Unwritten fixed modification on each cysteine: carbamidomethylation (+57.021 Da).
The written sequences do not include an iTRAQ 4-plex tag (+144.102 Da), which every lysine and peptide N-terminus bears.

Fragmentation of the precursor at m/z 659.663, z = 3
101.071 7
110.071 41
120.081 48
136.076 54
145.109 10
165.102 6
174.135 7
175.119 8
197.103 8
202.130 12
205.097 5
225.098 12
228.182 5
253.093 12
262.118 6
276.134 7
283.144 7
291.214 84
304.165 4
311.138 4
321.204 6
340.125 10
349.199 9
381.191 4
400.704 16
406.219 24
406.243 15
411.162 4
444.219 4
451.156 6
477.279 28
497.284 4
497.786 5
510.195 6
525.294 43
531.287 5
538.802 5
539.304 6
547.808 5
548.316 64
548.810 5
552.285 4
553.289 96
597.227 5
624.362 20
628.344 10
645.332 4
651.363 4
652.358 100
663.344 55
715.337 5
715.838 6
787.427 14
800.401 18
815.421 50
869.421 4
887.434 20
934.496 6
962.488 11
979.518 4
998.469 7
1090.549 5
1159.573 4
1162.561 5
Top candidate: GFGFVYFQSHDAADK (0.99)
Calculated monoisotopic mass: 1975.9672 Da | Cleavages seen: 14 of 14 | Taxon: Mus musculus | Observed mass: 1975.967 Da | Stretches of unproven order: none
Matched peaks:
m/z 291.21: y1
m/z 406.24: y2
m/z 477.28: y3
m/z 548.32: y4
m/z 663.34: y5
m/z 800.40: y6
m/z 400.70: y6^2+
m/z 887.43: y7
m/z 444.22: y7^2+
m/z 1162.56: y9
m/z 202.13: b1
m/z 349.20: b2
m/z 406.22: b3
m/z 553.29: b4
m/z 652.36: b5
m/z 815.42: b6
m/z 962.49: b7
m/z 1090.55: b8
m/z 715.34: b11^2+
m/z 531.29: y4-NH3
m/z 645.33: y5-H2O
m/z 869.42: y7-H2O
m/z 998.47: y8-NH3
m/z 1159.57: b9-H2O
m/z 174.14: a1
m/z 321.20: a2
m/z 525.29: a4
m/z 624.36: a5
m/z 787.43: a6
m/z 934.50: a7
m/z 197.10: int. SH-CO
m/z 205.10: int. FG
m/z 225.10: int. SH
m/z 253.09: int. HD
m/z 276.13: int. FQ
m/z 283.14: int. YF-CO
m/z 304.17: int. GFV
m/z 311.14: int. YF
m/z 340.13: int. SHD
m/z 411.16: int. SHDA
m/z 101.07: imm Q
m/z 110.07: imm H
m/z 120.08: imm F
m/z 136.08: imm Y
m/z 145.11: whole tag
m/z 715.84: b11^2+ 13C

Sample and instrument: Origin (species): Mus musculus. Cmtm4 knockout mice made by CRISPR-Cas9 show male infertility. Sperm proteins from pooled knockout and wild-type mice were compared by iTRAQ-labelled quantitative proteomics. The protein sample was treated with trypsin for digestion. Spectra from Q Exactive.